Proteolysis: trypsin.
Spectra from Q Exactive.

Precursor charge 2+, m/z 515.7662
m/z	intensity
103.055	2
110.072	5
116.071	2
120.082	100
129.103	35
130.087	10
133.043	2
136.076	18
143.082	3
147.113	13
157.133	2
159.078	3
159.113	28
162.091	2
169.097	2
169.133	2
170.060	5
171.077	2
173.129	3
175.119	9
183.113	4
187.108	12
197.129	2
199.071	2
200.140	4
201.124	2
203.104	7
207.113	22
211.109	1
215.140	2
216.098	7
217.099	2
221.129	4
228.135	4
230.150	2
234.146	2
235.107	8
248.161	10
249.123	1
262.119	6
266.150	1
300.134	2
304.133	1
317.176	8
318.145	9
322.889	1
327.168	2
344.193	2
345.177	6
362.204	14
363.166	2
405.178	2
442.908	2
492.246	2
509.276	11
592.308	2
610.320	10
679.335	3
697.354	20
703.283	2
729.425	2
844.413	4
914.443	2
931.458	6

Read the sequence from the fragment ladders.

For the precursor at m/z 515.7662 in charge state 2+, the neutral mass is 1029.518 Da.

y series, read from the C-terminus, starting from water plus a proton (19.018):
y1 147.113: +128.095 = K
y2 248.161: +101.048 = T
y3 362.204: +114.043 = N
y4 509.276: +147.072 = F
y5 610.320: +101.044 = T
y6 697.354: +87.034 = S
y8 931.458: +234.104 = possibly A + Y, or F + S, or H + P (order not shown)
Gap between the last y ion and the whole peptide (MH+): 99.07 = V

These singly charged ions give only part of the sequence: V[234.104]STFNTK.

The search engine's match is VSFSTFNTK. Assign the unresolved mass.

SF accounts for the 234.104 gap (calc. 234.100).
Peptide mass: 1029.513 Da (calculated).

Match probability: 0.99
Peak identities:
147.113 → y1 +K
248.161 → y2 +T
362.204 → y3 +N
509.276 → y4 +F
610.320 → y5 +T
697.354 → y6 +S
931.458 → y8 +SF
187.108 → b2 +VS
129.103 → y1-H2O
130.087 → y1-NH3
230.150 → y2-H2O
344.193 → y3-H2O
345.177 → y3-NH3
492.246 → y4-NH3
592.308 → y5-H2O
169.097 → b2-H2O
159.113 → a2
207.113 → internal SF-CO
216.098 → internal NT
217.099 → internal SF-H2O
221.129 → internal TF-CO
235.107 → internal SF
249.123 → internal TF
262.119 → internal FN
363.166 → internal TFN
120.082 → Imm-F